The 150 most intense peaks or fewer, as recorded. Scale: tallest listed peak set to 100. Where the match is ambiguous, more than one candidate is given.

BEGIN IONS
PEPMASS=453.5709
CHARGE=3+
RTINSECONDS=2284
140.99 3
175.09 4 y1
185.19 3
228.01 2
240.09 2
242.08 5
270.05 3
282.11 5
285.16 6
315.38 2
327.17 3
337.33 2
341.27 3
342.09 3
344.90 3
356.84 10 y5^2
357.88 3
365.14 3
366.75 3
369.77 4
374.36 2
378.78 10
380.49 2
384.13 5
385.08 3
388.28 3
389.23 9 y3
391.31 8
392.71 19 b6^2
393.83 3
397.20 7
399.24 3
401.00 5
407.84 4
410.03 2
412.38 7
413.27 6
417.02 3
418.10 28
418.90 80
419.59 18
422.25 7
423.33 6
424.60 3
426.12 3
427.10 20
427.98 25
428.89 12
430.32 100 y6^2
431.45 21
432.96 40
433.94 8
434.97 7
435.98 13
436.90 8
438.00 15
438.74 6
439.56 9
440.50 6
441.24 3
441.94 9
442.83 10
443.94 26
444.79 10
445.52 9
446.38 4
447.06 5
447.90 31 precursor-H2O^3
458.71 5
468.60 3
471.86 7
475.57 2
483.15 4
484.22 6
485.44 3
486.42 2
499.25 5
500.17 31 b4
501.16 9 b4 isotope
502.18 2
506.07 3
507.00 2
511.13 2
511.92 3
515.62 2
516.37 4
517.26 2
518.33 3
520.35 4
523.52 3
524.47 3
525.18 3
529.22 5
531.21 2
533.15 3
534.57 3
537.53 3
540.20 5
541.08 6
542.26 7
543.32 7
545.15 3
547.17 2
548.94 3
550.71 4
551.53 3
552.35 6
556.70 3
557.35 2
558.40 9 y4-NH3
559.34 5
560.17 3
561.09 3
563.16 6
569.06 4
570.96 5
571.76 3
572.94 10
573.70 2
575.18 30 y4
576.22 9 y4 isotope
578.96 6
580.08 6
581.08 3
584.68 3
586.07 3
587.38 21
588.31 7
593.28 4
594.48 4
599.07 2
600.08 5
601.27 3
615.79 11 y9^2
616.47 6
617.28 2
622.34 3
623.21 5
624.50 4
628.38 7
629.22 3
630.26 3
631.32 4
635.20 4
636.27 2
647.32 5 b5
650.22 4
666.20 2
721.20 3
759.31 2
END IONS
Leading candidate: KAQD(+57.02)FHWLTR
Posterior probability: 0.40
Not ruled out: (+57.02)-KAQDFHWLTR (prob. 0.15); K(+57.02)AQDFHWLTR (prob. 0.05)
Localization is not certain.
Observed mass: 1357.691 Da

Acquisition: Recorded for this sample: material: liver. Digested with trypsin. The experiment used CID for fragmentation. Expect fragment mass errors of up to 0.5 m/z.